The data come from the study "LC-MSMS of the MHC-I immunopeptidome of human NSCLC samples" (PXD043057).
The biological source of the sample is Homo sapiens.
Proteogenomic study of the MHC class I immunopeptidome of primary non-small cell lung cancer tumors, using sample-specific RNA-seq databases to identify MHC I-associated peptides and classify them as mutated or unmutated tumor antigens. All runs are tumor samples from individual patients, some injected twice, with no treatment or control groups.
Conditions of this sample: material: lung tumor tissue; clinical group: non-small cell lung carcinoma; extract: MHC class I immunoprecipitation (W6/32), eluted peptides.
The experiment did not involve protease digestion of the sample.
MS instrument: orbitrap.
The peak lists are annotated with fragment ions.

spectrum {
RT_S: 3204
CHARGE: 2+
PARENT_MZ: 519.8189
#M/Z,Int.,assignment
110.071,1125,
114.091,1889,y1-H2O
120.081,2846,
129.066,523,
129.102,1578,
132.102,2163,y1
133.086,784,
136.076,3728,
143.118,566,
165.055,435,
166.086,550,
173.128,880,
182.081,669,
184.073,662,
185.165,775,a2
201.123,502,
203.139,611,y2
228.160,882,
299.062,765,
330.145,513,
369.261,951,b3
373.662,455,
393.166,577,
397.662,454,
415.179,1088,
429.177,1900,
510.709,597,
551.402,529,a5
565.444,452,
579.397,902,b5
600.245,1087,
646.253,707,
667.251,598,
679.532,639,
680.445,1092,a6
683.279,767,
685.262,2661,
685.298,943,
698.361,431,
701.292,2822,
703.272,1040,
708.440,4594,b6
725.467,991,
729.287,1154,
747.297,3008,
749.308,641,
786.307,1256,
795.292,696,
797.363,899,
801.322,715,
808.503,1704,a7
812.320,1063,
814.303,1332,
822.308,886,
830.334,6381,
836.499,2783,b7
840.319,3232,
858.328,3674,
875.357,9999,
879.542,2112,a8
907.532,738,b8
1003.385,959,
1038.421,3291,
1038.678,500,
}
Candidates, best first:
* VLRPLEQAL - 90%
Formula: C47H83N13O13
Explained intensity: 22%
Bond coverage: 5 of 8
Protein match: Steroid receptor RNA activator 1 (SRA1, Q9HD15)
Location: 102-110
Protein's organism: Homo sapiens
Residues whose order the peaks leave open: V1-R3, P4-L5